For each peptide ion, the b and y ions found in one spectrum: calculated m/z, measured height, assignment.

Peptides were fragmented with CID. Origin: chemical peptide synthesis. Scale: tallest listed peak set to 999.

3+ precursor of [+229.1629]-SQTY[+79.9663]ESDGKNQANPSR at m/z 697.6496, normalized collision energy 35
(237.127,20) [y4(2+)]
(262.151,30) [y2]
(272.646,30) [y5(2+)]
(317.202,40) [b1]
(359.204,689) [y3]
(393.696,120) [y7(2+)]
(445.261,60) [b2]
(457.744,90) [y8(2+)]
(473.247,549) [y4]
(486.254,969) [y9(2+)]
(544.284,859) [y5]
(546.308,330) [b3]
(587.284,430) [y11(2+)]
(651.805,410) [y12(2+)]
(653.282,649) [b9(2+)]
(672.342,969) [y6]
(710.303,130) [b10(2+)]
(773.320,30) [y13(2+)]
(774.332,140) [b11(2+)]
(786.385,999) [y7]
(789.338,250) [b4]
(809.851,140) [b12(2+)]
(823.844,30) [y14(2+)]
(866.872,769) [b13(2+)]
(887.873,120) [y15(2+)]
(914.480,120) [y8]
(915.399,60) [b14(2+)]
(918.381,519) [b5]
(958.915,200) [b15(2+)]
(971.502,70) [y9]
(1005.413,80) [b6]
(1086.529,60) [y10]
(1120.440,879) [b7]
(1173.561,60) [y11]
(1177.461,210) [b8]
(1302.603,10) [y12]
(1305.556,60) [b9]

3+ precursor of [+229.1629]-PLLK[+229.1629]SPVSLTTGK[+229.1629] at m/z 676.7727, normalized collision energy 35
(374.742,20) [y5(2+)]
(376.276,220) [y1]
(418.258,10) [y6(2+)]
(433.297,200) [y2]
(440.307,100) [b2]
(455.828,250) [b4(2+)]
(499.344,440) [b5(2+)]
(516.319,60) [y8(2+)]
(534.345,470) [y3]
(547.871,50) [b6(2+)]
(553.391,150) [b3]
(559.835,80) [y9(2+)]
(597.405,679) [b7(2+)]
(635.393,360) [y4]
(640.921,999) [b8(2+)]
(697.463,370) [b9(2+)]
(738.464,290) [y10(2+)]
(747.987,200) [b10(2+)]
(748.477,310) [y5]
(795.006,120) [y11(2+)]
(798.510,130) [b11(2+)]
(827.021,40) [b12(2+)]
(835.509,460) [y6]
(851.548,110) [y12(2+)]
(910.649,10) [b4]
(934.577,110) [y7]
(997.681,40) [b5]
(1031.630,150) [y8]
(1118.662,120) [y9]
(1193.802,50) [b7]
(1475.920,10) [y10]

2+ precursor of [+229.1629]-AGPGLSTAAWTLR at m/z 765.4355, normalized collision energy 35
(288.203,48) [y2]
(301.207,380) [b1]
(358.229,380) [b2]
(359.206,48) [y6(2+)]
(389.251,143) [y3]
(512.303,190) [b4]
(575.330,143) [y4]
(586.825,95) [y11(2+)]
(615.336,95) [y12(2+)]
(625.387,333) [b5]
(646.367,95) [y5]
(712.419,190) [b6]
(717.404,143) [y6]
(813.467,143) [b7]
(818.452,143) [y7]
(884.504,285) [b8]
(905.484,428) [y8]
(955.541,714) [b9]
(1018.568,95) [y9]
(1141.620,238) [b10]
(1172.642,619) [y11]
(1229.664,999) [y12]
(1242.668,190) [b11]
(1355.752,238) [b12]

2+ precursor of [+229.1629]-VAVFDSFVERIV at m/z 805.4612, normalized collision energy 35
(329.239,30) [b1]
(381.729,10) [y6(2+)]
(387.271,70) [y3]
(400.276,70) [b2]
(482.759,10) [y8(2+)]
(499.344,100) [b3]
(516.314,50) [y4]
(556.293,30) [y9(2+)]
(605.827,40) [y10(2+)]
(615.382,100) [y5]
(641.346,80) [y11(2+)]
(646.413,160) [b4]
(690.380,480) [b10(2+)]
(746.922,999) [b11(2+)]
(761.440,549) [b5]
(762.451,200) [y6]
(848.472,50) [b6]
(849.483,500) [y7]
(964.510,40) [y8]
(995.540,130) [b7]
(1094.608,60) [b8]
(1111.578,110) [y9]
(1210.647,100) [y10]
(1223.651,60) [b9]
(1281.684,40) [y11]
(1379.752,30) [b10]

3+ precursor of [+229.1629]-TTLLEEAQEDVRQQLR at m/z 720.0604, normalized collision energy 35
(288.203,20) [y2]
(331.218,40) [b1]
(350.714,20) [y5(2+)]
(400.248,999) [y6(2+)]
(416.262,40) [y3]
(432.266,60) [b2]
(457.762,60) [y7(2+)]
(522.283,20) [y8(2+)]
(544.320,140) [y4]
(545.350,220) [b3]
(586.313,40) [y9(2+)]
(621.831,470) [y10(2+)]
(658.434,240) [b4]
(686.352,260) [y11(2+)]
(700.421,20) [y5]
(750.874,40) [y12(2+)]
(787.476,310) [b5]
(799.490,90) [y6]
(807.930,150) [b12(2+)]
(863.958,50) [y14(2+)]
(871.960,90) [b13(2+)]
(914.517,200) [y7]
(916.519,280) [b6]
(935.989,270) [b14(2+)]
(987.556,100) [b7]
(992.531,260) [b15(2+)]
(1115.615,40) [b8]
(1244.657,40) [b9]
(1359.684,240) [b10]

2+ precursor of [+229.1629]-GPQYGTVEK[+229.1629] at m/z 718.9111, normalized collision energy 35
(287.192,300) [b1]
(376.276,839) [y1]
(384.244,30) [b2]
(463.263,30) [y6(2+)]
(505.318,519) [y2]
(512.303,430) [b3]
(575.819,150) [y8(2+)]
(604.387,360) [y3]
(675.366,709) [b4]
(705.434,210) [y4]
(732.388,130) [b5]
(762.456,929) [y5]
(833.435,300) [b6]
(925.519,549) [y6]
(932.504,410) [b7]
(1053.578,60) [y7]
(1061.547,999) [b8]
(1150.631,639) [y8]

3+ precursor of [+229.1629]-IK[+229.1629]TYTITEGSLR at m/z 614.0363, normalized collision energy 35
(175.119,59) [y1]
(288.203,59) [y2]
(343.254,206) [b1]
(350.760,294) [b2(2+)]
(388.219,29) [y7(2+)]
(401.284,441) [b3(2+)]
(432.257,911) [y4]
(438.743,59) [y8(2+)]
(482.815,999) [b4(2+)]
(533.339,911) [b5(2+)]
(561.299,235) [y5]
(570.798,176) [y10(2+)]
(589.881,940) [b6(2+)]
(640.405,705) [b7(2+)]
(662.347,588) [y6]
(700.512,59) [b2]
(704.926,852) [b8(2+)]
(733.437,705) [b9(2+)]
(749.427,823) [y11(2+)]
(775.431,411) [y7]
(776.953,852) [b10(2+)]
(801.560,88) [b3]
(833.495,705) [b11(2+)]
(876.479,558) [y8]
(964.623,59) [b4]
(1039.542,147) [y9]
(1065.671,59) [b5]
(1140.589,147) [y10]
(1178.755,29) [b6]

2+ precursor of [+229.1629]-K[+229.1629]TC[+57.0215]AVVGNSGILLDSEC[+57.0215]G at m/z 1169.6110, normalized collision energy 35
(452.145,10) [y4]
(567.172,10) [y5]
(587.428,150) [b1]
(680.256,50) [y6]
(688.476,100) [b2]
(716.903,230) [b10(2+)]
(773.445,500) [b11(2+)]
(793.340,100) [y7]
(829.987,539) [b12(2+)]
(848.506,40) [b3]
(886.529,270) [b13(2+)]
(906.424,80) [y8]
(919.544,100) [b4]
(944.042,999) [b14(2+)]
(963.445,40) [y9]
(987.558,200) [b15(2+)]
(1018.612,320) [b5]
(1050.477,40) [y10]
(1052.080,300) [b16(2+)]
(1117.680,480) [b6]
(1132.095,290) [b17(2+)]
(1174.702,30) [b7]
(1221.542,50) [y12]
(1288.745,160) [b8]
(1320.610,30) [y13]
(1375.777,70) [b9]
(1419.678,10) [y14]
(1432.798,40) [b10]
(1490.716,10) [y15]
(1545.882,220) [b11]
(1658.966,120) [b12]
(1751.794,30) [y17]
(1772.050,40) [b13]
(1887.077,20) [b14]

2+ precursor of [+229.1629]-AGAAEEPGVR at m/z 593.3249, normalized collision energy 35
(175.119,60) [y1]
(274.187,10) [y2]
(301.207,80) [b1]
(331.209,10) [y3]
(358.229,30) [b2]
(379.196,30) [y7(2+)]
(414.714,10) [y8(2+)]
(428.262,999) [y4]
(429.266,250) [b3]
(500.303,80) [b4]
(557.304,280) [y5]
(629.346,380) [b5]
(686.347,30) [y6]
(757.384,130) [y7]
(758.388,939) [b6]
(828.421,20) [y8]
(885.442,130) [y9]
(912.462,70) [b8]
(1011.531,180) [b9]